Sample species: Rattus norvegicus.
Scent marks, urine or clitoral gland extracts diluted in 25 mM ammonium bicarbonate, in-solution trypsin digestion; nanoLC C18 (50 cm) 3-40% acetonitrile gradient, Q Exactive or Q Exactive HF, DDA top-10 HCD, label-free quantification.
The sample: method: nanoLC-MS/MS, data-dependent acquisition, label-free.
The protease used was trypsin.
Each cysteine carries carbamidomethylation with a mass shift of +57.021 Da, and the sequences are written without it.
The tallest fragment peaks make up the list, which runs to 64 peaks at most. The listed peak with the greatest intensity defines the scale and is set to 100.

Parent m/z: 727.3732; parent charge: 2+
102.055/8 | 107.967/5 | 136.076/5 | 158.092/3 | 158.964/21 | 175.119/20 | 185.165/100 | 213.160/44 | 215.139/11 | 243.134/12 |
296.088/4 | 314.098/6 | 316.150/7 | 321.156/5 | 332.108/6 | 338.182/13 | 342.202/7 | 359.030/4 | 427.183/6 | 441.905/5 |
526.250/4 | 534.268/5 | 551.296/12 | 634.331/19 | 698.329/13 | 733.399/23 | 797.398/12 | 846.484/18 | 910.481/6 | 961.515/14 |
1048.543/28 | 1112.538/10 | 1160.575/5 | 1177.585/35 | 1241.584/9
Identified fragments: y1 175.119, y2 338.182, y4 551.296, y5 698.329, y6 797.398, y7 910.481, y9 1112.538, y10 1241.584, b2 213.160, b3 342.202, y1-NH3 158.092, y2-NH3 321.156, y4-NH3 534.268, y5-CH4SO 634.331, y6-CH4SO 733.399, y7-CH4SO 846.484, y8-CH4SO 961.515, y9-CH4SO 1048.543, y10-CH4SO 1177.585, b5-H2O 526.250, a2 185.165, LE-CO internal 215.139, LE internal 243.134, ESD-H2O internal 314.098, SDL internal 316.150, ESD internal 332.108, E immonium 102.055, Y immonium 136.076
Matches:
- VLESDLVM(+15.99)NVYR, 99%
Calculated mass: 1452.7283 Da
Error: +2.5 ppm
Intensity explained: 90%
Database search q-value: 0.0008
Protein's organism: Rattus norvegicus
Observed mass: 1452.732 Da